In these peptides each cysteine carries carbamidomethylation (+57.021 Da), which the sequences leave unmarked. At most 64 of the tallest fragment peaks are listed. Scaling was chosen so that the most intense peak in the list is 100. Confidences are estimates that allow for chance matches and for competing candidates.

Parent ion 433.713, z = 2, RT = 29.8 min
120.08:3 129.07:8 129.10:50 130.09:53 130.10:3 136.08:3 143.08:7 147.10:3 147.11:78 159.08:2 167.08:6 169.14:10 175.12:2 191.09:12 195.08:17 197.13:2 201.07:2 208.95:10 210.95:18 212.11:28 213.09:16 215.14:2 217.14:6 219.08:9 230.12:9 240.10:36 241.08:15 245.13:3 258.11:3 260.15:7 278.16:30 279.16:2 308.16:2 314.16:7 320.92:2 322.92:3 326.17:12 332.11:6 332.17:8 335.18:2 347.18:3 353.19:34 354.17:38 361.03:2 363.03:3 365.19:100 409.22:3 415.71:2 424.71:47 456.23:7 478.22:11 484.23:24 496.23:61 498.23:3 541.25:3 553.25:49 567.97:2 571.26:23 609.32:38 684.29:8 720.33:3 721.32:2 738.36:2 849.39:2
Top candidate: QELMSMK
Match confidence: high, 99%
Modifications: none
Elemental formula: C35H63N9O12S2
Calculated mass: 865.4038 Da
Matched intensity: 73%
Backbone bonds with an ion: 6 of 6
From protein: PAK4-inhibitor INKA2 (INKA2, Q9NTI7)
Organism: Homo sapiens
Precursor neutral mass: 865.411 Da
Annotation:
120.08 3 unknown
129.07 8 unknown
129.10 50 y1-18
130.09 53 y1-17
130.10 3 unknown
136.08 3 unknown
143.08 7 unknown
147.10 3 unknown
147.11 78 y1
159.08 2 unknown
167.08 6 unknown
169.14 10 unknown
175.12 2 unknown
191.09 12 int(MS-28)
195.08 17 unknown
197.13 2 unknown
201.07 2 int(MS-18)
208.95 10 unknown
210.95 18 unknown
212.11 28 unknown
213.09 16 unknown
215.14 2 unknown
217.14 6 int(LM-28)
219.08 9 int(MS)
230.12 9 a2
240.10 36 b2-18
241.08 15 b2-17
245.13 3 int(LM)
258.11 3 b2
260.15 7 y2-18
278.16 30 y2
279.16 2 unknown
308.16 2 unknown
314.16 7 int(LMS-18)
320.92 2 unknown
322.92 3 unknown
326.17 12 unknown
332.11 6 unknown
332.17 8 int(LMS)
335.18 2 unknown
347.18 3 y3-18
353.19 34 b3-18
354.17 38 b3-17
361.03 2 unknown
363.03 3 unknown
365.19 100 y3
409.22 3 unknown
415.71 2 unknown
424.71 47 parent-18^2
456.23 7 unknown
478.22 11 y4-18
484.23 24 b4-18
496.23 61 y4
498.23 3 unknown
541.25 3 unknown
553.25 49 unknown
567.97 2 unknown
571.26 23 b5-18
609.32 38 y5
684.29 8 unknown
720.33 3 unknown
721.32 2 unknown
738.36 2 y6
849.39 2 unknown

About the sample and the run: The sample derives from Homo sapiens. The enzyme used for digestion was trypsin. Method used for fragmentation: HCD.